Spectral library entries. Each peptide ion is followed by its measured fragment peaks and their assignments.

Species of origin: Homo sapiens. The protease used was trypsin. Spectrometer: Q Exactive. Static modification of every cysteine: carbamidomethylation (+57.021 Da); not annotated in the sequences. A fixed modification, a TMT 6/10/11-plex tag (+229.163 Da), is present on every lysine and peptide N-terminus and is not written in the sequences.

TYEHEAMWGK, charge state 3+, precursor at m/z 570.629
102.055 6% (imm. E)
110.071 92% (imm. H)
120.081 5%
136.076 9% (imm. Y)
159.092 5% (imm. W)
173.149 5%
175.119 4%
176.159 6%
178.252 6%
186.153 6%
188.160 5%
223.155 3%
229.166 3%
230.170 100% (tag ion)
248.181 12%
273.134 4%
273.212 3%
301.130 5%
301.244 8%
315.261 7%
329.239 8%
343.255 10%
366.700 4%
376.276 76% (y1)
376.302 4%
400.274 5%
433.297 12% (y2)
444.304 4%
445.217 11% (b5 2+)
472.299 9%
473.330 15%
480.734 4% (b6 2+)
487.309 5%
490.319 15%
494.279 4% (b2)
515.305 23%
539.340 10%
553.333 4%
560.289 4%
561.357 23%
573.344 4%
586.413 4%
598.340 13%
601.342 9%
617.767 3%
619.376 4% (y3)
623.327 24% (b3)
662.338 6%
668.385 7%
669.380 19%
724.421 23%
733.378 9%
755.470 6%
760.384 17% (b4)
782.462 12%
797.427 7%
846.468 3%
848.464 7%
910.511 7%
968.533 3%
977.838 3%
981.550 17%
1267.730 3%
1553.872 4%
Est. probability: 0.99

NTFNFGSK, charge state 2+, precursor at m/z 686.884
100.096 5%
101.067 2%
110.071 21%
111.070 2%
116.959 2%
120.081 8% (imm. F)
132.136 2%
136.071 2%
137.462 2%
140.277 2%
143.536 1%
147.324 2%
147.346 2%
153.096 2%
156.116 2%
158.121 2%
158.130 2%
169.209 2%
173.150 6%
175.112 2%
175.150 2%
176.160 8%
178.251 9%
186.153 9%
188.160 11%
188.259 2%
190.144 5%
191.110 2%
204.159 2%
215.526 2%
229.167 2%
230.170 100% (tag ion)
247.198 2%
248.181 35%
262.119 4%
315.260 3%
316.219 6% (a1)
329.234 4%
343.244 2%
344.214 18% (b1)
376.276 14% (y1)
401.237 4%
415.779 2%
417.267 9% (a2)
430.290 2%
431.428 2%
445.262 9% (b2)
463.309 4% (y2)
486.285 2%
499.273 3%
520.329 5% (y3)
564.334 5% (a3)
592.330 6% (b3)
667.398 4% (y4)
668.446 8%
669.426 2%
678.379 4% (precursor-NH3 2+)
706.375 12% (b4)
781.440 4% (y5)
825.448 3%
939.767 2%
1029.557 3% (y7)
1200.622 2%
1217.657 3%
Est. probability: 0.99

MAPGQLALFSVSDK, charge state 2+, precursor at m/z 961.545
100.460 3%
101.566 4%
104.982 3%
110.072 41%
120.072 4%
136.066 5%
171.352 3%
176.148 7%
183.140 6%
188.152 13%
195.719 4%
214.193 4%
230.170 100% (tag ion)
248.180 14%
271.570 3%
276.785 3%
283.141 5% (internal PGQ)
294.184 3%
333.215 17% (a1)
343.252 4%
361.211 38% (b1)
362.352 4%
376.275 57% (y1)
388.239 4%
396.223 4% (internal PGQL)
404.253 7% (a2)
408.270 3%
432.248 40% (b2)
447.313 4%
449.369 3%
463.308 15%
484.820 4%
487.310 8%
578.333 14% (y3)
586.375 15%
649.386 7%
686.383 6% (a5)
714.390 12% (b5)
749.440 6%
750.022 4%
764.433 8% (y5)
782.727 4%
812.446 6%
826.967 4%
827.464 8% (b6)
853.248 4%
861.324 4%
898.507 6% (b7)
911.512 6% (y6)
935.500 22%
1011.574 5% (b8)
1024.593 7% (y7)
1136.400 4%
1490.824 6% (y12)
Est. probability: 0.99

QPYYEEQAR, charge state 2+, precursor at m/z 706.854
102.055 5% (imm. E)
110.071 26%
111.904 5%
113.693 4%
115.404 4%
117.734 4%
121.724 5%
136.025 6%
136.074 12% (imm. Y)
136.490 6%
136.652 7%
139.424 5%
167.732 6%
173.143 10%
175.119 31% (y1)
176.153 8%
178.247 56%
188.160 7%
204.662 6%
211.071 7%
220.482 8%
221.095 9%
229.129 10% (y2-NH3)
230.170 100% (tag ion)
233.128 14%
235.118 9%
238.079 7%
244.093 25%
247.195 8%
261.124 11%
301.163 8%
330.234 45% (a1)
355.945 7%
358.229 58% (b1)
374.214 13% (y3)
376.275 19%
424.187 15% (internal PYY)
461.220 8%
461.258 7%
503.257 12% (y4)
556.602 9%
583.387 8%
595.731 8%
618.346 12% (b3)
646.408 11%
682.274 9% (internal PYYEE)
694.359 9%
719.335 8%
773.841 8%
910.448 9% (b5)
917.483 7%
1038.450 8% (y8-NH3)
1039.495 11% (b6)
1055.481 65% (y8)
1255.573 22%
1257.588 21%
Est. probability: 0.99